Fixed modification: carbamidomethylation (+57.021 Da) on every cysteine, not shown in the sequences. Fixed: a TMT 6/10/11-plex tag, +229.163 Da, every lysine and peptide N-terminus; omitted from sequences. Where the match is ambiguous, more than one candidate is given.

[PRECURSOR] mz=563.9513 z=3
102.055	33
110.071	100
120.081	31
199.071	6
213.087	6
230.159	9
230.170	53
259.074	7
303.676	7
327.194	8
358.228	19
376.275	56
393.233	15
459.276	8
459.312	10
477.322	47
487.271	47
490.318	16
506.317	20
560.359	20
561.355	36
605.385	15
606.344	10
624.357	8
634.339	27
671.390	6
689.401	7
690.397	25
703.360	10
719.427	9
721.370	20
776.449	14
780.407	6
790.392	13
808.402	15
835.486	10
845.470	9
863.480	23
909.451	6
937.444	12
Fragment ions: 376.275 y1, 477.322 y2, 624.357 y3, 358.228 b1, 487.271 b2, 634.339 b3, 721.370 b4, 808.402 b5, 937.444 b6, 459.312 y2-H2O, 230.159 y2-H2O 2+, 560.359 y3-CH4SO, 303.676 y3-H2O 2+, 689.401 y4-CH4SO, 703.360 b4-H2O, 790.392 b5-H2O, 459.276 a2, 606.344 a3, 780.407 a5, 909.451 a6, 102.055 Imm-E, 120.081 Imm-F, 230.170 cleaved tag
Top hit: QEFSSEEM[+15.9949]TK 99%
Theoretical neutral mass: 1688.8333 Da
Mass error: -0.7 ppm
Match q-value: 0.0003
Order not fixed by the main ion series: none
Looks chimeric with: YIVNGSHEANK [z=3] - 490.318 y2, 506.317 b2, 561.355 y3, 605.385 b3, 690.397 y4, 719.427 b4, 776.449 b5, 863.480 b6

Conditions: The sample was taken from Mus musculus. The sample: material: primary lung fibroblasts; tmt channels: control, hypoosmotic, hyperosmotic, low temperature, high temperature (duplicates) mixed in one run. The sample was digested using trypsin. Spectra were recorded on Q Exactive using HCD fragmentation.